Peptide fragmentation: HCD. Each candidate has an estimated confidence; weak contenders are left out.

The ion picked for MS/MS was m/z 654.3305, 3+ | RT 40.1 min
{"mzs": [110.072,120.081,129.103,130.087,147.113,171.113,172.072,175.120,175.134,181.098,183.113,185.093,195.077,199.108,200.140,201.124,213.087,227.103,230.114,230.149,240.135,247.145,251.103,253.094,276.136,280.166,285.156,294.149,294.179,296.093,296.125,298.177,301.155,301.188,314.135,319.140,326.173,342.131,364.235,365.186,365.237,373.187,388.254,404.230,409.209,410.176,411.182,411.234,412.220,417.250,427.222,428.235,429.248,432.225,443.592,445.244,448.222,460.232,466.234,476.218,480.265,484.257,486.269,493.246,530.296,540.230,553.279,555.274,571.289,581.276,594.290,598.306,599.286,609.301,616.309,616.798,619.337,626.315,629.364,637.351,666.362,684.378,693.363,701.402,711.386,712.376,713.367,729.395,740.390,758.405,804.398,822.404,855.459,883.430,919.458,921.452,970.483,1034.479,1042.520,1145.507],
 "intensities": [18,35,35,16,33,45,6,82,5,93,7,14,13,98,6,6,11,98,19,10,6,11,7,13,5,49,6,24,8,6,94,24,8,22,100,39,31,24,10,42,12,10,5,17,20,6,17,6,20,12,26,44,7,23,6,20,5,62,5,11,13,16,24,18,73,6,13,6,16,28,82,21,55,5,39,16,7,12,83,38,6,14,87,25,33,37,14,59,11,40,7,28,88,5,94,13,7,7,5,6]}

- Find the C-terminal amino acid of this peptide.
  That is lysine (K).

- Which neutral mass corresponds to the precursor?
  A neutral mass of 1959.970 Da follows from (m/z − 1.00728) × 3.

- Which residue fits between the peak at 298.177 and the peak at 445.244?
  Gap 147.067: phenylalanine (F), residue mass 147.068.

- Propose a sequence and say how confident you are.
  PTVFGNLPTDPEVTQAM[+15.9949]K
Match probability: 99%

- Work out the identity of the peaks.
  {"120.081": "immonium F", "129.103": "y1-H2O", "130.087": "y1-NH3", "147.113": "y1", "171.113": "a2", "172.072": "internal GN", "181.098": "b2-H2O", "183.113": "internal TV-H2O", "185.093": "internal DP-CO", "199.108": "b2", "201.124": "internal TV", "213.087": "internal DP", "227.103": "internal PE", "230.114": "internal TQ", "230.149": "y2-CH4SO", "247.145": "internal VF", "276.136": "y2-H2O", "280.166": "b3-H2O", "285.156": "internal GNL", "294.149": "y2", "296.125": "internal PTD-H2O", "298.177": "b3", "301.188": "y3-CH4SO", "314.135": "internal PTD", "319.140": "internal FGN", "326.173": "internal PEV", "342.131": "internal DPE", "365.186": "y3", "417.250": "a4", "427.222": "internal LPTD", "428.235": "y8-CH4SO++", "429.248": "y4-CH4SO", "432.225": "internal FGNL", "445.244": "b4", "460.232": "y8++", "476.218": "y4-NH3", "484.257": "b5-H2O", "493.246": "y4", "530.296": "y5-CH4SO", "540.230": "internal PTDPE", "555.274": "y15+++", "594.290": "y5", "599.286": "b6-NH3", "616.309": "b6", "616.798": "y11++", "626.315": "internal PEVTQA", "629.364": "y6-CH4SO", "693.363": "y6", "701.402": "a7", "711.386": "b7-H2O", "729.395": "b7", "758.405": "y7-CH4SO", "804.398": "y7-H2O", "822.404": "y7", "855.459": "y8-CH4SO", "919.458": "y8", "970.483": "y9-CH4SO", "1034.479": "y9", "1042.520": "b10"}